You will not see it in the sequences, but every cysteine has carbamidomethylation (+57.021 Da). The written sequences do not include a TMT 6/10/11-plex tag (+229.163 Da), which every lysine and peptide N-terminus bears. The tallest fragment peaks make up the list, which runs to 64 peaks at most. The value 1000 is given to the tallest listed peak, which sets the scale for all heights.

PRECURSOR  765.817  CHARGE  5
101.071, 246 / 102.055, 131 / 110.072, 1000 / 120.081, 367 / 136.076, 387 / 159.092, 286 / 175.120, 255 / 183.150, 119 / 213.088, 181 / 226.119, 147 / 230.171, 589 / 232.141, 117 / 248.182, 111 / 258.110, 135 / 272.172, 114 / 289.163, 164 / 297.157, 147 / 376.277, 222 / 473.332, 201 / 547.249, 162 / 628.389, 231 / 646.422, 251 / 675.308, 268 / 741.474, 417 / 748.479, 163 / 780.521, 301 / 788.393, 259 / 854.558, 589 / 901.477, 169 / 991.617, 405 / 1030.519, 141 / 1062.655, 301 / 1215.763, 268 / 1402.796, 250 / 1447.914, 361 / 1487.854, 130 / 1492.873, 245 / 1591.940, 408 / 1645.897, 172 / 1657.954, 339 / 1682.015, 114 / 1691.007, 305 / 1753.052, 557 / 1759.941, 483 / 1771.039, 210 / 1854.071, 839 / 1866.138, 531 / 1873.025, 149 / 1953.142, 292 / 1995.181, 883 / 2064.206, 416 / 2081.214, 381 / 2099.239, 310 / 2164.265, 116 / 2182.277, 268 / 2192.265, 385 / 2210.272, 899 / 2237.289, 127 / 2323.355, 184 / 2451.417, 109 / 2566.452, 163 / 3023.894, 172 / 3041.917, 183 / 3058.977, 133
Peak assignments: b14 at 2210.272 | b12 at 1995.181 | cleaved tag at 230.171 | b10 at 1753.052 | b11 at 1866.138 | b25-H2O²⁺ at 1759.941 | b13-H2O at 2064.206 | b14-H2O at 2192.265 | Imm-F at 120.081 | b7 at 1447.914 | y5 at 675.308 | a14 at 2182.277 | y6 at 788.393 | y1 at 175.120 | Imm-Q at 101.071 | b15 at 2323.355 | y7 at 901.477 | y2 at 289.163 | b17 at 2566.452 | y4 at 547.249 | y8 at 1030.519 | Imm-E at 102.055 | b9 at 1682.015 | b16 at 2451.417
Candidates, best first:
#1 SSKLTKDFSALESQLQDTQELLQEENR 99%
Calculated monoisotopic mass: 3824.0412 Da | Share of listed intensity explained: 43% | Cleavages seen: 16 of 26 | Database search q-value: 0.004 | Protein: Myosin-9 (MYH9, P35579) | Taxon: Homo sapiens | Neutral mass: 3824.049 Da | Order taken from the database: S1-D7, F8-S9, S13-Q14, T18-Q19

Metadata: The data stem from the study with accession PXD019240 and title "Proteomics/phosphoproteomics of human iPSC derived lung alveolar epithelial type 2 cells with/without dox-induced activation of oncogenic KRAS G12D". Sample: Homo sapiens. The sample: strain: iPSC line with NKX2-1 GFP and SFTPC tdTomato reporters; material: iPSC-derived alveolar epithelial type 2 cells; genotype: doxycycline-inducible KRAS G12D in AAVS1; extract: whole proteome; tmt mix: doxycycline vs vehicle. Digest: trypsin. The spectra were recorded on Q Exactive HF-X. Note that fragments of known charge are reported as if singly charged.